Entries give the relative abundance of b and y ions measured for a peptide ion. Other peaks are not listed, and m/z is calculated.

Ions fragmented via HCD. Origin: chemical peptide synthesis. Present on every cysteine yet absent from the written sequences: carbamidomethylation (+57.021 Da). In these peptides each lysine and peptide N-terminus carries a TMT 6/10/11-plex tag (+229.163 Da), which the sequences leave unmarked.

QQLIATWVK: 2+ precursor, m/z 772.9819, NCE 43
358.229 (1000) [b1]; 376.276 (750) [y1];
475.344 (290) [y2]; 486.287 (1000) [b2];
599.371 (600) [b3]; 661.423 (140) [y3];
712.456 (290) [b4]; 762.471 (110) [y4];
783.493 (190) [b5]; 833.508 (110) [y5];
884.540 (100) [b6]; 946.592 (40) [y6];
1059.676 (20) [y7]; 1070.620 (10) [b7]

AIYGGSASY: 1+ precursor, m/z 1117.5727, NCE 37
182.081 (10) [y1]; 269.113 (20) [y2];
301.207 (1000) [b1]; 414.291 (490) [b2];
577.355 (120) [b3]; 634.376 (80) [b4];
691.398 (80) [b5]; 778.430 (80) [b6];
849.467 (20) [b7]

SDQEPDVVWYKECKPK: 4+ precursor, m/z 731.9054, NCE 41
317.202 (240) [b1]; 376.276 (420) [y1];
415.797 (40) [y3++]; 432.229 (1000) [b2];
473.328 (970) [y2]; 492.977 (50) [y6+++];
495.812 (110) [y4++]; 547.332 (80) [y7+++];
560.288 (570) [b3]; 609.358 (150) [y8+++];
642.381 (50) [y9+++]; 675.404 (100) [y10+++];
689.330 (990) [b4]; 738.962 (140) [y6++];
746.097 (60) [y12+++]; 786.383 (30) [b5];
820.494 (190) [y7++]; 830.586 (60) [y3];
901.410 (990) [b6]; 913.534 (240) [y8++];
963.068 (50) [y9++]; 990.617 (110) [y4];
1000.478 (280) [b7]; 1070.116 (30) [y11++];
1099.547 (150) [b8]; 1118.642 (80) [y12++];
1119.660 (130) [y5]; 1285.626 (30) [b9];
1448.690 (20) [b10]